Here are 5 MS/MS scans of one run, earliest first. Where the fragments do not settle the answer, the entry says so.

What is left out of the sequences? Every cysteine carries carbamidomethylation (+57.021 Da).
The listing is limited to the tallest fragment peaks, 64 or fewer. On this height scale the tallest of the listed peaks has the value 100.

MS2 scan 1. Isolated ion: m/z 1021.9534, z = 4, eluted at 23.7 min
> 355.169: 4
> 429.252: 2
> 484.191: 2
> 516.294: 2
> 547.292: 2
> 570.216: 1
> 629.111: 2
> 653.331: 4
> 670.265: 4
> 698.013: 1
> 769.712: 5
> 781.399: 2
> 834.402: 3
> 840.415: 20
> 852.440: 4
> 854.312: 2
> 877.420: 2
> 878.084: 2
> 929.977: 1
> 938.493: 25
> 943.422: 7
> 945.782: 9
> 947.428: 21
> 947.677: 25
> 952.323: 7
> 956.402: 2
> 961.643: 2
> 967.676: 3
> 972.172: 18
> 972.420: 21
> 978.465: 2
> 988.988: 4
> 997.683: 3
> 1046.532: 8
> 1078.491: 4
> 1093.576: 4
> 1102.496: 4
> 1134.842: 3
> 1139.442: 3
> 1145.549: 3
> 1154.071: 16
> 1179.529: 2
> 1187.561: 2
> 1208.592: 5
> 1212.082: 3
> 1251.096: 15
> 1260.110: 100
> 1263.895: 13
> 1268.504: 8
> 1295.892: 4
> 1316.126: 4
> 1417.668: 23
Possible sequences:
* VT[+79.9663]PQEEADSDVGEEPDSENTPQKADKDAGLAQHSGPQK, probability 60%
* VTPQEEADS[+79.9663]DVGEEPDSENTPQKADKDAGLAQHSGPQK, probability 25%
Identified fragments (first sequence):
1260.110 y24^2
938.493 y18^2
1417.668 y27^2
840.415 y24^3
1154.071 y22^2
1251.096 y24-18^2
1208.592 y12
769.712 y22^3
852.440 y8
670.265 int PQEEAD
653.331 y6
1093.576 y11
1316.126 y25-17^2
1145.549 y22-17^2
429.252 y4
547.292 y11^2
978.465 y28^3
781.399 y7
929.977 y18-17^2

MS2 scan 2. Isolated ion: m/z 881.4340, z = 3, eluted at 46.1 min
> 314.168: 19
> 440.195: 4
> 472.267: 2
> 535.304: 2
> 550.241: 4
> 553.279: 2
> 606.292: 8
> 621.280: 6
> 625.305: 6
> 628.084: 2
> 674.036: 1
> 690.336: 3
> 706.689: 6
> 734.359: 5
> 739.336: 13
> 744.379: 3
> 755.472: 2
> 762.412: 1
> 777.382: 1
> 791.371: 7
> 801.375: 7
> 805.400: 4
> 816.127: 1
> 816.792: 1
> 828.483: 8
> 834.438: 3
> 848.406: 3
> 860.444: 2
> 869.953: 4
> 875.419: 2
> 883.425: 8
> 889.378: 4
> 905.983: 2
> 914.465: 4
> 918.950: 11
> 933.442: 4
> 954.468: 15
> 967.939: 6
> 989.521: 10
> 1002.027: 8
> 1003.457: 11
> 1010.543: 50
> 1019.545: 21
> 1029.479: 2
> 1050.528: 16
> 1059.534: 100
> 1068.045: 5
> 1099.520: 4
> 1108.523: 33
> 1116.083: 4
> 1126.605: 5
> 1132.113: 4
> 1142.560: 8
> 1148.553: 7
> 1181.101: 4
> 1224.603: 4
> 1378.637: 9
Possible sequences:
* ALELPLAASS[+79.9663]IPRPRTPS[+79.9663]PESHR, probability 40%
* ALELPLAAS[+79.9663]SIPRPRTPS[+79.9663]PESHR, probability 30%
* ALELPLAASSIPRPRT[+79.9663]PS[+79.9663]PESHR, probability 15%
Identified fragments (first sequence):
1059.534 y19-98^2
1108.523 y19^2
314.168 b3
954.468 y17-98^2
918.950 y16-98^2
1003.457 y17^2
883.425 y15-98^2
828.483 b16-98^2
791.371 y7-98
625.305 y5
967.939 y16^2
805.400 y13^2
1099.520 y19-18^2
1116.083 y20-98^2
875.419 precursor-18^3

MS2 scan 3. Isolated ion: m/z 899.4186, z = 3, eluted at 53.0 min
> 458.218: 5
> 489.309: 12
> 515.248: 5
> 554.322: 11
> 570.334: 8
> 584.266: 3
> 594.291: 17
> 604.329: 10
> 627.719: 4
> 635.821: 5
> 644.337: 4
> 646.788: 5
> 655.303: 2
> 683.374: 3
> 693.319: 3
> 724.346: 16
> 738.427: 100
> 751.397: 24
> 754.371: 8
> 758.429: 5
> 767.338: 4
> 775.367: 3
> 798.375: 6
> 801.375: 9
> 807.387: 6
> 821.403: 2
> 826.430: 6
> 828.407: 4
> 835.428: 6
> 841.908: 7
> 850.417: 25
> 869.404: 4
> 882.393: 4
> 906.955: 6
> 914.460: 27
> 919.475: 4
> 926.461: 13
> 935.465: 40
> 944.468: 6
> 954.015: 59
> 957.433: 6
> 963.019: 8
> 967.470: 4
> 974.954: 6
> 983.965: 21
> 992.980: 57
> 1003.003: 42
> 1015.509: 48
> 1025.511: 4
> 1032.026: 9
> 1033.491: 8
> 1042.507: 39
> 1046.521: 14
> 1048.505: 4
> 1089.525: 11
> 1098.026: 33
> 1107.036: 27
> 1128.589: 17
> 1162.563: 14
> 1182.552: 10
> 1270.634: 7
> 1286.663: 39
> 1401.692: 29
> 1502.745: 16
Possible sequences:
* GVTQEVDGLS[+79.9663]QTDGTLTYFDKVDK, probability 95%
Molecular formula: C113H179N28O46P
Identified fragments:
992.980 y18-98^2
1015.509 y8
935.465 y17-98^2
1286.663 y11
1042.507 y19-98^2
1401.692 y12
1107.036 y20-98^2
914.460 y7
850.417 y15-98^2
751.397 y6
1128.589 y9
1502.745 y13
489.309 y4
604.329 y5
807.387 y14-17^2
906.955 y16-98^2
515.248 b5

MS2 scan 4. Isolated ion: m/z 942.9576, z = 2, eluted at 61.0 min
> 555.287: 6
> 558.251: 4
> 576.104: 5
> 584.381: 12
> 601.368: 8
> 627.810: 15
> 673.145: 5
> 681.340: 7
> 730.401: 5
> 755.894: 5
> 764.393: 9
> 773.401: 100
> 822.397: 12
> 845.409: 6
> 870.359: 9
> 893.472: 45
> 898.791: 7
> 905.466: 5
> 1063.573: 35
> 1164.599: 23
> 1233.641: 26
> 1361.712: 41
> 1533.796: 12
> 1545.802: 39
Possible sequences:
* AAVPSGAS[+79.9663]TGIYEALELR, probability 55%
* AAVPSGAST[+79.9663]GIYEALELR, probability 35%
Identified fragments (first sequence):
773.401 y15-98^2
893.472 y7
1361.712 y13-98
1545.802 y15-98
1063.573 y9
1233.641 y11-98
822.397 y15^2
601.368 y5
730.401 y6

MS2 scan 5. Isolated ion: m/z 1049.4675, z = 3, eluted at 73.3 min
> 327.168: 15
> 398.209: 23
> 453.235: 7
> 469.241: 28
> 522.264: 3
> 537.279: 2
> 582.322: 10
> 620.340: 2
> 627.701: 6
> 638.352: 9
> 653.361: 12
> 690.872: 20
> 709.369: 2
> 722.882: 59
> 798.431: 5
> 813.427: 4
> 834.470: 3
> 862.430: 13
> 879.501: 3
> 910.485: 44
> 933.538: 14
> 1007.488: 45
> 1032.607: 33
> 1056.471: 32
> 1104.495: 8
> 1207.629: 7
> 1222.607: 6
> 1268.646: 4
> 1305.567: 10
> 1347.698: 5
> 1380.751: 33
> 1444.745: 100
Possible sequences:
* [+42.0106]-AAAAAALSGAGT[+79.9663]PPAGGGAGGGGAGGGGS[+79.9663]PPGGWAVAR, probability 40%
* [+42.0106]-AAAAAALS[+79.9663]GAGTPPAGGGAGGGGAGGGGS[+79.9663]PPGGWAVAR, probability 15%
Identified fragments (first sequence):
1007.488 y26-98^2
910.485 y9
1056.471 y26^2
469.241 b6
398.209 b5
327.168 b4
1305.567 y14
582.322 b7
813.427 y8

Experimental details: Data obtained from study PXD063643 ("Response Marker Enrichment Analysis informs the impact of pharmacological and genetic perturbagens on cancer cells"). Sample organism: Homo sapiens. This study builds and validates an enrichment method, Response Marker Enrichment Analysis, for inferring the effects of drugs on cancer cells from proteomics data. In this phosphoproteomics set, three acute myeloid leukaemia cell lines (P31/FUJ, MV4-11, HL-60) were treated with cytarabine for 2, 6 or 24 hours or left as controls, in triplicate, to build compound activity marker signatures. Sample conditions: strain: P31/FUJ; material: acute myeloid leukaemia cell line cells; health: acute myeloid leukaemia; treatment: cytarabine; dose: 2 µM; time: 6 h; extract: phosphopeptide enrichment (TiO2). Enzymatic digestion was performed using trypsin. Mass spectrometer used: Q Exactive.